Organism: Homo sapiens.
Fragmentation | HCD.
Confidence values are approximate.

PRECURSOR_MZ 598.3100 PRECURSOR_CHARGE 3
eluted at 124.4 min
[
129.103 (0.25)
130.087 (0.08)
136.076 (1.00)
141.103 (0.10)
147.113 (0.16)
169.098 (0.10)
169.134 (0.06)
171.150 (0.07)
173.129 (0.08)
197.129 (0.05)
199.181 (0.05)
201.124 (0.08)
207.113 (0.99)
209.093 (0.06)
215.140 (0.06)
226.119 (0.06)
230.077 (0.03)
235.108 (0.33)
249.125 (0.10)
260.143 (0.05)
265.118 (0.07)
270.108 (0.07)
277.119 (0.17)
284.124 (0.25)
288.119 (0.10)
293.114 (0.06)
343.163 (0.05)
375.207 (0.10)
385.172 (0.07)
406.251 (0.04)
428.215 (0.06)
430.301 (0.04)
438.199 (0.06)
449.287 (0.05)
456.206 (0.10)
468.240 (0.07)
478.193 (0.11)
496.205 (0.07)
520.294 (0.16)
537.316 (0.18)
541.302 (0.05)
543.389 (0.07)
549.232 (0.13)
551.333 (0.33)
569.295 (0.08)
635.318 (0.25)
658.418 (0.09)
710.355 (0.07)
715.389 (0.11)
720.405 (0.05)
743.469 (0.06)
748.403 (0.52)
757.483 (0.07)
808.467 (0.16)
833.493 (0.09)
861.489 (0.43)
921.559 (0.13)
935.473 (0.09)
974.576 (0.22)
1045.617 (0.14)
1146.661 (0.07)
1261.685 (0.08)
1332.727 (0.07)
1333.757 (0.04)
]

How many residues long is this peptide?
Length: 16 residues.

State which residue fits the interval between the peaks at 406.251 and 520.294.
The match is asparagine (N): gap 114.043, residue mass 114.043.

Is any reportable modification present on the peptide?
No, there is none to report.

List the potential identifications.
{"AYEPADTALLLDNMKK": 0.99}

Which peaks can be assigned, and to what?
mz,ion
129.10,y1-H2O
130.09,y1-NH3
136.08,immonium Y
141.10,internal PA-CO
147.11,y1
169.10,internal PA
207.11,a2
230.08,internal DN
235.11,b2
260.14,internal MK
265.12,internal YE-CO
270.11,internal ADT-H2O
284.12,internal PAD
288.12,internal ADT
293.11,internal YE
343.16,internal LDN
385.17,internal PADT
406.25,y3
520.29,y4
569.30,internal PADTAL
635.32,y5
715.39,y13(2+)
748.40,y6
861.49,y7
974.58,y8
1045.62,y9
1146.66,y10
1261.69,y11
1332.73,y12

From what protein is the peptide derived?
Anterior gradient protein 2 homolog (AGR2, O95994), residues 151 to 166.